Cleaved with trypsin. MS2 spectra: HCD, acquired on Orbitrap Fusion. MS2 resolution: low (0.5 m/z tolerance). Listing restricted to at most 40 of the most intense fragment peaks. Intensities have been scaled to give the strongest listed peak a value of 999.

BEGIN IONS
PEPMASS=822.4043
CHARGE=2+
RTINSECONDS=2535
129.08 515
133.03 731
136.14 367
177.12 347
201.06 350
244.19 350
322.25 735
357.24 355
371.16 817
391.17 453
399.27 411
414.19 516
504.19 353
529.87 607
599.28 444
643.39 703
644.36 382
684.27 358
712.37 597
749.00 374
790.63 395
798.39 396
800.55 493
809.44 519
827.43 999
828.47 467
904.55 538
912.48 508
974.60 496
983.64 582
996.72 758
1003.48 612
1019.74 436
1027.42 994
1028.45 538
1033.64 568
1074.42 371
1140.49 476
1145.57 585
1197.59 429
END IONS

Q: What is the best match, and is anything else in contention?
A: VNRDNISLDLGNNAE
Est. probability: 99%
Alternative assignments: none

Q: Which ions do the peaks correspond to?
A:
b9+	1027.42
b6+	712.37
b9+ M+1	1028.45
b8+	912.48
b10+	1140.49
b5+	599.28
b11+	1197.59
b14++	749.00
y5+	504.19